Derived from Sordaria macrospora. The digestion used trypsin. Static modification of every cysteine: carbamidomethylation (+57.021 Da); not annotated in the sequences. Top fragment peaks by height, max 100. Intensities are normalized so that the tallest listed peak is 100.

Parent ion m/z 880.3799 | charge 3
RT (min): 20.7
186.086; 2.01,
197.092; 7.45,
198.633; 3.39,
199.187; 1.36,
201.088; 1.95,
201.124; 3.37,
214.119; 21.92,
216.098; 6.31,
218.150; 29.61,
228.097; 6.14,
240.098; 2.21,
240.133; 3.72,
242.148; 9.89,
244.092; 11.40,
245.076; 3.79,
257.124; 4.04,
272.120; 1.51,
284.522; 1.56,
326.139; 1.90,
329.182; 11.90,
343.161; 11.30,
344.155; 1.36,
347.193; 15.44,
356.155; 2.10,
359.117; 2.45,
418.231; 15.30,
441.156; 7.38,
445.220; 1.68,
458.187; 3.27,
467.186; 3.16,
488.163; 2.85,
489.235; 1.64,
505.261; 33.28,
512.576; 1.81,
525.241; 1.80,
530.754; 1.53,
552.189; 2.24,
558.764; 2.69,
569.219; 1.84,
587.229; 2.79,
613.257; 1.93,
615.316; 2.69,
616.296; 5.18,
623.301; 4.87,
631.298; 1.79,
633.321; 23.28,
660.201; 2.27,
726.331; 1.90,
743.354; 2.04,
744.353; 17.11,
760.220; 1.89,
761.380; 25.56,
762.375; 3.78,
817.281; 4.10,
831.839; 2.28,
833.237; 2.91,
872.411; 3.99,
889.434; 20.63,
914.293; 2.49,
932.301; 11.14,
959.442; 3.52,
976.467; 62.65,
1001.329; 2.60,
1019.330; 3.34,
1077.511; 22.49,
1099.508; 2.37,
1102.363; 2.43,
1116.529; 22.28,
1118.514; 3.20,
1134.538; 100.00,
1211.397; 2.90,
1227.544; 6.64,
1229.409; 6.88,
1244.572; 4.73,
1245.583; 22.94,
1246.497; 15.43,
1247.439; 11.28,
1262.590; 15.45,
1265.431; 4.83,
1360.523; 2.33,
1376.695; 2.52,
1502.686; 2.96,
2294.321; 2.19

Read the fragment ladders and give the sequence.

Precursor m/z 880.3799 at 3+ works out to 2638.118 Da neutral mass.

The y-ion series, read from the C-terminus, with a start of 19.018 (water plus a proton):
y2 218.150: +199.132 = a gap that may be A + K (this step gives no order)
y3 347.193: +129.043 = E
y4 418.231: +71.038 = A
y5 505.261: +87.030 = S
y6 633.321: +128.060 = Q
y7 761.380: +128.059 = Q
y8 889.434: +128.054 = Q
y9 976.467: +87.033 = S
y10 1077.511: +101.044 = T
y11 1134.538: +57.027 = G
y12 1262.590: +128.052 = Q
From the last y ion up to MH+: 1376.54 = an unresolved gap

b ladder from the N-terminus, baseline proton = 1.007:
b2 214.119: +213.112 = a gap that may be G + R, or N + V (this step gives no order)
b3 343.161: +129.042 = E
b4 458.187: +115.026 = D
b5 587.229: +129.042 = E
b7 817.281: +230.052 = maybe D + D
b8 932.301: +115.020 = D
b9 1019.330: +87.029 = S

From b 1019.330, y 1262.590 and the neutral mass: 358.21 = an unresolved gap

That gives [gap 213.112]EDE[gap 230.052]DS[gap 358.21]QGTSQQQSAE[gap 199.132]; these steps do not settle the rest.

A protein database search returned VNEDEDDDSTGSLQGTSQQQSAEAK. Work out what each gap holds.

- VN: calculated 213.111, observed 213.112
- DD: calculated 230.054, observed 230.052
- TGSL: calculated 358.185, observed 358.21
- AK: calculated 199.132, observed 199.132
Total: 2638.111 Da calculated, 2638.118 Da from the precursor.

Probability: 0.99
Fragment annotation: y2 at 218.150, y3 at 347.193, y4 at 418.231, y5 at 505.261, y6 at 633.321, y7 at 761.380, y8 at 889.434, y8(2+) at 445.220, y9 at 976.467, y10 at 1077.511, y11 at 1134.538, y12 at 1262.590, b2 at 214.119, b3 at 343.161, b4 at 458.187, b5 at 587.229, b7 at 817.281, b8 at 932.301, b9 at 1019.330, y2-NH3 at 201.124, y3-H2O at 329.182, y6-H2O at 615.316, y6-NH3 at 616.296, y7-NH3 at 744.353, y8-NH3 at 872.411, y9-NH3 at 959.442, y10-NH3(2+) at 530.754, y11-H2O at 1116.529, y11-H2O(2+) at 558.764, y12-H2O at 1244.572, y12-NH3 at 1245.583, y15-NH3 at 1502.686, b2-NH3 at 197.092, b3-NH3 at 326.139, b4-NH3 at 441.156, b5-H2O at 569.219, b8-H2O at 914.293, b9-H2O at 1001.329, b10-H2O at 1102.363, internal QG at 186.086, internal AE at 201.088, internal SQ at 216.098, internal LQ at 242.148, internal NE at 244.092, internal ED at 245.076, internal QQ at 257.124, internal SQQ at 344.155, internal NED at 359.117, internal NEDE at 488.163